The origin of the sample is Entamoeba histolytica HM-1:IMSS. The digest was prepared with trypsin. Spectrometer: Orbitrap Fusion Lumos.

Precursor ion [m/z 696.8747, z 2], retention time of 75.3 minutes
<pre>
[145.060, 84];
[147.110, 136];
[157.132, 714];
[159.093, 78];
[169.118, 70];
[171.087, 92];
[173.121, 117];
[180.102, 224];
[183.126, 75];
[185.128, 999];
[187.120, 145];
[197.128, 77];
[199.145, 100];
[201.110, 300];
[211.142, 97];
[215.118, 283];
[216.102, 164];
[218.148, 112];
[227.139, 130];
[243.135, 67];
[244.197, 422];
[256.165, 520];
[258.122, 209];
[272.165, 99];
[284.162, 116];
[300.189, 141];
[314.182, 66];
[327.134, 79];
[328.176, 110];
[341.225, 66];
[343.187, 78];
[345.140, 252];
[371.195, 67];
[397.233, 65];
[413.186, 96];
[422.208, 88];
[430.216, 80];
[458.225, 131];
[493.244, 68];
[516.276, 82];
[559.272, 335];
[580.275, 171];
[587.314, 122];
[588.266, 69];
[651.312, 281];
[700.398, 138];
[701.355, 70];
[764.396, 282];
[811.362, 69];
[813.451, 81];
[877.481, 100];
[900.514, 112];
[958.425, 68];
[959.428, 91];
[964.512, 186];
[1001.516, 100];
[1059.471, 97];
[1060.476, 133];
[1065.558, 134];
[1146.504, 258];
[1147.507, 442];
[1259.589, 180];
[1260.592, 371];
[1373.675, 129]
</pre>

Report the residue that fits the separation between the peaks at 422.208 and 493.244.
Gap 71.036: alanine (A), residue mass 71.037.

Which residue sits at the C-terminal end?
K = lysine.

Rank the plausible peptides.
VDLTSLLASAM[Oxidation]QK (99%)

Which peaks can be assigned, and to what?
- a3, 300.189
- y3, 422.208
- y4, 493.244
- y5-64, 516.276
- y5, 580.275
- y6-64, 587.314
- y6, 651.312
- y7-64, 700.398
- y7, 764.396
- y8, 877.481
- y9-64, 900.514
- y9, 964.512
- y10, 1065.558
Further peaks fit a co-eluting peptide: IAALSGAEILSTFDHPDEAK, 3+, precursor 695.69. Ions: b2 185.128, y2 218.148, b3 256.165, y5 559.272, y7 811.362, y8 958.425, y9 1059.471, y10 1146.504, y11 1259.589